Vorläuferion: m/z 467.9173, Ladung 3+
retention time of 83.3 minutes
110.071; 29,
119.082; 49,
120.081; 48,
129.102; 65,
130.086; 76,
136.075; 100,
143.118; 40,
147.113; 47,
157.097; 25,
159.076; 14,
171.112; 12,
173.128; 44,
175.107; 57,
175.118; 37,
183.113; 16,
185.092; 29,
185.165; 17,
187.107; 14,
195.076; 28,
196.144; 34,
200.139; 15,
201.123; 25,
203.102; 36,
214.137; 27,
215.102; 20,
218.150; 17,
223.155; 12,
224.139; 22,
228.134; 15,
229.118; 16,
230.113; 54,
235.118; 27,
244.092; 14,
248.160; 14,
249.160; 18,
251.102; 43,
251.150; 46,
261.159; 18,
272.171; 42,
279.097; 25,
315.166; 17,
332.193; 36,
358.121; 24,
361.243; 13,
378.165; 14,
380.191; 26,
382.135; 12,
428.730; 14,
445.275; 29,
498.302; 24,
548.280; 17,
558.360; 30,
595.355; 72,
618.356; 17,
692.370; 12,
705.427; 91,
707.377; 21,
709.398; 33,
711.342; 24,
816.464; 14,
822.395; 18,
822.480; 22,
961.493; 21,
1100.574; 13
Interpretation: TTVDYLNPHLTK
Probability correct: 99%
Lower-ranked matches: none in contention
PTMs: none
Intensity explained: 35%
Backbone bonds with an ion: 9 of 11
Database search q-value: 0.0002
Observed mass: 1400.730 Da
Fragment ions: [(110.071, "imm. H"), (129.102, "y1-H2O"), (130.086, "y1-NH3"), (136.075, "imm. Y"), (147.113, "y1"), (175.107, "a2"), (185.092, "b2-H2O"), (203.102, "b2"), (248.160, "y2"), (361.243, "y3"), (378.165, "int. VDY"), (498.302, "y4"), (595.355, "y5"), (692.370, "y6-NH3"), (709.398, "y6"), (822.480, "y7"), (1100.574, "y9")]

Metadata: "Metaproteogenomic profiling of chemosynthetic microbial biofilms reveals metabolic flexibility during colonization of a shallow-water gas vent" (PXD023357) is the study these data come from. Metaproteogenomic study of filamentous chemosynthetic microbial biofilms at a shallow-water CO2/H2S gas vent, comparing a young biofilm (grown 4 days on glass slides) with an established filament community on rocks. One sample of each stage was analysed by label-free metaproteomics, with metagenomes used for protein identification. The sample: organism: microbial mat metagenome (Epsilon- and Gammaproteobacteria); material: filamentous microbial biofilm; setting: shallow-water marine gas vent, about 3 m depth; extract: total protein, Laemmli buffer and urea, in-gel trypsin digest; method: label-free nanoLC-MS/MS, C18, Q Exactive HF, data-dependent acquisition. Protease: trypsin.